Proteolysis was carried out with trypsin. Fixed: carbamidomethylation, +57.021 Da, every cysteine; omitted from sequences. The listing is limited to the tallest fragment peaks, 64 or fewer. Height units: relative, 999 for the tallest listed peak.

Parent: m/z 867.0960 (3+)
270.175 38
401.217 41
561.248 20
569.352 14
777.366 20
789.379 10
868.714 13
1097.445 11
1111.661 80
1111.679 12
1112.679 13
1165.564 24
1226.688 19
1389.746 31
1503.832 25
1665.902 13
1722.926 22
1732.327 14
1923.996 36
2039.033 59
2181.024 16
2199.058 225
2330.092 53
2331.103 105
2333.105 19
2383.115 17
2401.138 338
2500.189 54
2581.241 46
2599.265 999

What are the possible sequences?
VVAMCDSNGYIYDPEGIKLDIVK [almost certain, 99%]

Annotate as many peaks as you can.
y10 1111.679 | y11 1226.688 | y12 1389.746 | y14 1665.902 | y15 1722.926 | y17 1923.996 | y18 2039.033 | y19 2199.058 | y20 2330.092 | y20^2 1165.564 | y20^3 777.366 | y21 2401.138 | y22 2500.189 | b4 401.217 | b5 561.248 | b10 1097.445 | y19-H2O 2181.024 | y21-H2O 2383.115 | p 2599.265 | y10+i 1112.679 | y20+i 2331.103